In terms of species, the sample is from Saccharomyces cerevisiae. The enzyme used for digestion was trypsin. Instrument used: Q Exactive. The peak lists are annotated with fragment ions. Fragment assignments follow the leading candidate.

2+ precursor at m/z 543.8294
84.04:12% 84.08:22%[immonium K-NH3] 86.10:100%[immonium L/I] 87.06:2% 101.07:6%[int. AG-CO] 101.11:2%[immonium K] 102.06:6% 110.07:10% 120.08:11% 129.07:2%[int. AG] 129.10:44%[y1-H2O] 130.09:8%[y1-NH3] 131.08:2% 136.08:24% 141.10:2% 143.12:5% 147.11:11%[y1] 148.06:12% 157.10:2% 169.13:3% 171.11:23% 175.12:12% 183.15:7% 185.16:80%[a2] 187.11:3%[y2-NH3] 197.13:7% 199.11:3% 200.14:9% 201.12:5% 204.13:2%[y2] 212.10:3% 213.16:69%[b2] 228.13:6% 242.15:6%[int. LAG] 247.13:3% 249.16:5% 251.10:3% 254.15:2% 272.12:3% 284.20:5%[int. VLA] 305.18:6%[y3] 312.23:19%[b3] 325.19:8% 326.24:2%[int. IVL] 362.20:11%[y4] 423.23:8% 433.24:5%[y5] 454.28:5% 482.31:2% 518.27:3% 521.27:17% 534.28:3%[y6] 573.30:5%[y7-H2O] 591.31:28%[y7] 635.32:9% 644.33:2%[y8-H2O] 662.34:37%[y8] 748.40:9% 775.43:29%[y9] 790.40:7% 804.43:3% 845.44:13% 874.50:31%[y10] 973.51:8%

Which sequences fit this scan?
VIVLAGTAGTGK [very strong]